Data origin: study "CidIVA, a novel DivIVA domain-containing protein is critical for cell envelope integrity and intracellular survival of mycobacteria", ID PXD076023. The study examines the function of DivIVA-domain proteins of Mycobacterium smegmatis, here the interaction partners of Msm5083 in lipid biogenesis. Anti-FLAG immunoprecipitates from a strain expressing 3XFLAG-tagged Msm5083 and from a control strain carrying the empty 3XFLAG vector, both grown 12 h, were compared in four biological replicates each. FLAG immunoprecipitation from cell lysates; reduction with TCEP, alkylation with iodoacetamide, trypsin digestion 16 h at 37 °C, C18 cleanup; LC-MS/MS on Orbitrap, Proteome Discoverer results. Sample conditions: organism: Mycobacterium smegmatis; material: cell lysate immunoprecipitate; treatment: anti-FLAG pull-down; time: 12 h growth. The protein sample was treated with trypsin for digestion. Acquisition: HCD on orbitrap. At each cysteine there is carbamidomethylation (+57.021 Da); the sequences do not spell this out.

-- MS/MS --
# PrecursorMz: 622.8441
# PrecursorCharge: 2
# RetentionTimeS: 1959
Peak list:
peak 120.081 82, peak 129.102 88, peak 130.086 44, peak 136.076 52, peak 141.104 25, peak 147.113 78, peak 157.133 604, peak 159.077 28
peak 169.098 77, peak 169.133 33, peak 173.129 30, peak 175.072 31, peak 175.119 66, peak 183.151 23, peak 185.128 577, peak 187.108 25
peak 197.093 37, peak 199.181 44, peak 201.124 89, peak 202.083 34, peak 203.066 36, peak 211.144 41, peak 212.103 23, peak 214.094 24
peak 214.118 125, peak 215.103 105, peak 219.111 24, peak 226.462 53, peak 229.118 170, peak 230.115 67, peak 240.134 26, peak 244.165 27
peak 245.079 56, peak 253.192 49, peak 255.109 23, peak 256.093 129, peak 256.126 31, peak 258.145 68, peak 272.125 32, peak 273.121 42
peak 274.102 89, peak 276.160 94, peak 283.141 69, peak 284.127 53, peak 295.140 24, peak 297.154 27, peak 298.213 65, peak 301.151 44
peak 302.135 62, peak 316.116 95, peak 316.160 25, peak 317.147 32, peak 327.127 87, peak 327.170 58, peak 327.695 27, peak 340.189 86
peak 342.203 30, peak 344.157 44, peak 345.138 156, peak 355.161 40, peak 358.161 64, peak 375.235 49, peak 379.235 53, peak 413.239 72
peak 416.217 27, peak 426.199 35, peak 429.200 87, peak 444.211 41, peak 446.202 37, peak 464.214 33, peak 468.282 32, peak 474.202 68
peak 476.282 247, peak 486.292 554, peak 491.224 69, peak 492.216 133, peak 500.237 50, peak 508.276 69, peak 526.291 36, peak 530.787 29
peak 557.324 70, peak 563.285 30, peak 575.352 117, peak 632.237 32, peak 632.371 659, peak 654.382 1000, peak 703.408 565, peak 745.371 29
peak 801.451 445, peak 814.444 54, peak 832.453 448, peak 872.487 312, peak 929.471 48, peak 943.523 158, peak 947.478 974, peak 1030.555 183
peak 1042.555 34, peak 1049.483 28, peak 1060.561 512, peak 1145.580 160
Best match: ALLDEAGVTVTR [99%]
Elemental formula: C53H93N15O19; Calculated mass: 1243.6772 Da; Precursor error: -2.9 ppm; Neutral mass: 1243.674 Da; Residues whose order the peaks leave open: A1-L2, V10-T11
Peak identities: 175.119 (y1) | 375.235 (y3) | 476.282 (y4) | 575.352 (y5) | 632.371 (y6) | 703.408 (y7) | 832.453 (y8) | 947.478 (y9) | 1060.561 (y10) | 530.787 (y10²⁺) | 185.128 (b2) | 298.213 (b3) | 413.239 (b4) | 814.444 (y8-H2O) | 929.471 (y9-H2O) | 1042.555 (y10-H2O) | 157.133 (a2) | 173.129 (internal VT-CO) | 201.124 (internal VT) | 229.118 (internal LD) | 240.134 (internal GVT-H2O) | 245.079 (internal DE) | 258.145 (internal GVT) | 316.116 (internal DEA) | 342.203 (internal LLD) | 358.161 (internal LDE) | 429.200 (internal LDEA)